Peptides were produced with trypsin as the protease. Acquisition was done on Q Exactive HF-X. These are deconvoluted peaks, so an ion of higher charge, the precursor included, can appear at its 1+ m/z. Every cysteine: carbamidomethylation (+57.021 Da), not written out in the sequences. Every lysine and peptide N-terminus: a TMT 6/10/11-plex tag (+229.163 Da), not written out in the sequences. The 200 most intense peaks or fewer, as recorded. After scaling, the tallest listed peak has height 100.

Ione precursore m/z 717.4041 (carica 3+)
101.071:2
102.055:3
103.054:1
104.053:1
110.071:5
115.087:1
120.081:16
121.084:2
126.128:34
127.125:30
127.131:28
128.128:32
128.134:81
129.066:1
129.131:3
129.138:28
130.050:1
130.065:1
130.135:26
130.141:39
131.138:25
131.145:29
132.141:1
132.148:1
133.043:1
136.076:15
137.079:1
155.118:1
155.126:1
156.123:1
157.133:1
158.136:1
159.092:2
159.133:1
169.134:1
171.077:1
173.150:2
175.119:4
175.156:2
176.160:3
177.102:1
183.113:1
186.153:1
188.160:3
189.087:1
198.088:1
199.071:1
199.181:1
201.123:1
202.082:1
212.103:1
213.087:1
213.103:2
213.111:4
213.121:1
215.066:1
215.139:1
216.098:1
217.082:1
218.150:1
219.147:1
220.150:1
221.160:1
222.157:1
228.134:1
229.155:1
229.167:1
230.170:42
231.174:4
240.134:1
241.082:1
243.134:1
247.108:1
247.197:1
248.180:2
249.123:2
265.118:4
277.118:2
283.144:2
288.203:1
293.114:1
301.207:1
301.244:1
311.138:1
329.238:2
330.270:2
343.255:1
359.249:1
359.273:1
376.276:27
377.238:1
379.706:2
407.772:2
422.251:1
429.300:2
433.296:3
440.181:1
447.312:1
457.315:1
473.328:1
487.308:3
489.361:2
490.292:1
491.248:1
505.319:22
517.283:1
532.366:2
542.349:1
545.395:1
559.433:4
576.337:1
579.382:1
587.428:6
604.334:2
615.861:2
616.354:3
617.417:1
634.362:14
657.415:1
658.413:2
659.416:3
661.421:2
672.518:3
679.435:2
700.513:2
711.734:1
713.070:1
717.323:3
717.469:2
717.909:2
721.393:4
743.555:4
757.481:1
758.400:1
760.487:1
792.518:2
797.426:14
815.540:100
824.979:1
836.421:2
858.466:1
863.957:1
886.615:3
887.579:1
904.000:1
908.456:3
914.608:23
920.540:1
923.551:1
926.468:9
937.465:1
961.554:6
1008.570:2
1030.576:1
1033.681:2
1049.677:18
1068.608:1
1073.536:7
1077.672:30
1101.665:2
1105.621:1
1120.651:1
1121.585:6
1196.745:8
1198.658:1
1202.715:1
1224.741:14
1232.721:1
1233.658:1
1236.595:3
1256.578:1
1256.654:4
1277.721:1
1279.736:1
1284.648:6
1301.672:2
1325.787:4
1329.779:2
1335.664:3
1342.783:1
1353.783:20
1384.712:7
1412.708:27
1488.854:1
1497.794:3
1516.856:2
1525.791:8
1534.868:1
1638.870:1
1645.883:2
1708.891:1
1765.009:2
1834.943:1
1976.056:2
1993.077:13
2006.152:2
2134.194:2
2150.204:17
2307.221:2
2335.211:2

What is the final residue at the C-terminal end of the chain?
K (lysine).

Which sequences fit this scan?
1. KLDVYFEYEEK 99%

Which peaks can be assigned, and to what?
376.276,y1 +K
505.319,y2 +E
634.362,y3 +E
797.426,y4 +Y
926.468,y5 +E
1073.536,y6 +F
1236.595,y7 +Y
1335.664,y8 +V
587.428,b1 +K
700.513,b2 +L
815.540,b3 +D
914.608,b4 +V
1077.672,b5 +Y
1224.741,b6 +F
1353.783,b7 +E
1516.856,b8 +Y
1645.883,b9 +E
359.249,y1-NH3
487.308,y2-H2O
616.354,y3-H2O
908.456,y5-H2O
559.433,a1
672.518,a2
886.615,a4
1049.677,a5
1196.745,a6
1325.787,a7
1488.854,a8
711.734,precursor-NH3 3+
2150.204,precursor
249.123,FE-CO internal
265.118,EY-CO internal
277.118,FE internal
283.144,YF-CO internal
293.114,EY internal
311.138,YF internal
440.181,YFE internal
491.248,LDVY internal
102.055,Imm-E
120.081,Imm-F
136.076,Imm-Y
230.170,intact tag
126.128,tag reporter
127.125,tag reporter
127.131,tag reporter
128.128,tag reporter
128.134,tag reporter
129.131,tag reporter
129.138,tag reporter
130.135,tag reporter
130.141,tag reporter
131.138,tag reporter
131.145,tag reporter
121.084,Imm-F 13C
132.141,tag reporter 13C
132.148,tag reporter 13C
137.079,Imm-Y 13C
231.174,intact tag 13C